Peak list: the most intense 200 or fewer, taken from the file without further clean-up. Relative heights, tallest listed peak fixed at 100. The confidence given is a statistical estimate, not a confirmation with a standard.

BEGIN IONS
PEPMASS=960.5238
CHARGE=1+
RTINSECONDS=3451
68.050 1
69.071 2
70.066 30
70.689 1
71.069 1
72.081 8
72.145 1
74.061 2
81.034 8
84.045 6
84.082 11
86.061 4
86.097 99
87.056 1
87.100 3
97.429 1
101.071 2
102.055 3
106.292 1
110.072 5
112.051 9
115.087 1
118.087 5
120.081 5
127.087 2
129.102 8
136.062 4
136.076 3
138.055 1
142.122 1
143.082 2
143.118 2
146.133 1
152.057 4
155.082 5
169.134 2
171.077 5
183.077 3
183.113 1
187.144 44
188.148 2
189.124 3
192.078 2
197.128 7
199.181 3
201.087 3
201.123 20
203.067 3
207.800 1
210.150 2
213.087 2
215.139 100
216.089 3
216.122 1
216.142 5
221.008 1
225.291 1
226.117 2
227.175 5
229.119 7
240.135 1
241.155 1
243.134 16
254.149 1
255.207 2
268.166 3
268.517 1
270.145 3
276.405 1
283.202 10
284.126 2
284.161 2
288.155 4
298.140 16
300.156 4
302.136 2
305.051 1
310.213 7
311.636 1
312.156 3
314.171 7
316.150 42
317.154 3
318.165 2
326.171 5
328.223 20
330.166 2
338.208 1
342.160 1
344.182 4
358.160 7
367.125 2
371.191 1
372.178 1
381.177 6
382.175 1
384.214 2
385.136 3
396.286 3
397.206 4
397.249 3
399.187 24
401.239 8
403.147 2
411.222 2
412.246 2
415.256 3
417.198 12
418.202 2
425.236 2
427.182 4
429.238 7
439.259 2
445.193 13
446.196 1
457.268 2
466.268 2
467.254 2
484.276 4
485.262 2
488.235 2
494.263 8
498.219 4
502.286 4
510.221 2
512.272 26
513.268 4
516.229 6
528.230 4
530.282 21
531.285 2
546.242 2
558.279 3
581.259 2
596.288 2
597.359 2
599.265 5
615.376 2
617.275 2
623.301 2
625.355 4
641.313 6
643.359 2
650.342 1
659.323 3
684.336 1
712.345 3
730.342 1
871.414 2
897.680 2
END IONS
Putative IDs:
1. TLISDIEAV | 55%
2. SLDTLLEAV | 45%
More than one sequence is compatible with the scan.
Interpreted peaks for the leading candidate: 72.081: Imm-V | 74.061: a1+ | 84.045: Imm-E-H2O | 86.097: Imm-L/I | 87.100: Imm-L/I 13C | 102.055: Imm-E | 118.087: y1+ | 183.077: int. EA-H2O | 183.113: int. IS-H2O | 187.144: a2+ | 188.148: a2+ 13C | 189.124: y2+ | 199.181: int. LI-CO | 201.087: int. EA | 201.123: int. IS | 203.067: int. SD | 215.139: b2+ | 216.142: b2+ 13C | 227.175: int. LI | 229.119: int. DI | 243.134: int. IE | 298.140: int. ISD-H2O | 300.156: y3-H2O+ | 314.171: int. IEA | 316.150: int. ISD | 317.154: int. ISD 13C | 318.165: y3+ | 328.223: b3+ | 358.160: int. DIE | 397.249: b4-H2O+ | 415.256: b4+ | 429.238: int. LISD | 445.193: int. SDIE | 446.196: int. SDIE 13C | 502.286: a5+ | 512.272: b5-H2O+ | 530.282: b5+ | 531.285: b5+ 13C | 615.376: a6+ | 625.355: b6-H2O+ | 643.359: b6+

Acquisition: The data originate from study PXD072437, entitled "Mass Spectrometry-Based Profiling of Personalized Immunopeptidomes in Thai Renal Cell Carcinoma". The sample analysed here came from Homo sapiens. The sample: material: kidney tumour tissue; clinical group: renal cell carcinoma; extract: HLA class I immunopeptides (W6/32 immunoprecipitation); fraction: 7. Protease: none. The mass spectrometer was Q Exactive HF.